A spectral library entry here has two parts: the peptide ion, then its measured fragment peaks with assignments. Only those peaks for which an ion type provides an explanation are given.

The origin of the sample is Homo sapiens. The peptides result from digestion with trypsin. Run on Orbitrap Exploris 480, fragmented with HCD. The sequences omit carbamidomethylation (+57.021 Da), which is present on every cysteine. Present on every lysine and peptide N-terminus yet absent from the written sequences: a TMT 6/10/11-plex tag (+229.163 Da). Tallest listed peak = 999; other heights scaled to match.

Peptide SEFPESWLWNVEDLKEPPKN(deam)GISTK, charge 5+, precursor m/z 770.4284
[120.081,131] [imm F]
[159.092,999] [imm W]
[227.103,53] [PE internal]
[230.170,235] [whole tag]
[274.118,66] [SW internal]
[376.275,97] [y1]
[446.245,153] [b2]
[564.357,64] [y3]
[593.313,470] [b3]
[652.402,68] [y8++]
[667.413,250] [y12+++]
[700.928,411] [y9++]
[705.757,61] [y13+++]
[734.461,389] [y5]
[748.773,197] [y14+++]
[756.446,62] [y10-H2O++]
[781.794,121] [y15+++]
[819.408,283] [b5]
[819.814,272] [y16+++]
[849.488,88] [y6]
[881.837,442] [y17+++]
[888.429,250] [b6-H2O]
[906.440,427] [b6]
[919.532,105] [y18+++]
[1074.507,54] [b7-H2O]
[1092.520,200] [b7]
[1205.607,137] [b8]
[1400.861,60] [y9]
Posterior probability: 0.90

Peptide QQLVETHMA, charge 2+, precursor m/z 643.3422
[110.071,999] [imm H]
[211.119,65] [TH-CO internal]
[230.170,231] [whole tag]
[239.114,56] [TH internal]
[269.107,51] [HM internal]
[358.153,63] [y3]
[358.227,118] [b1]
[458.288,62] [a2]
[486.288,182] [b2]
[599.370,326] [b3]
[698.439,225] [b4]
[827.482,376] [b5]
[910.521,131] [b6-H2O]
[928.527,279] [b6]
Posterior probability: 0.99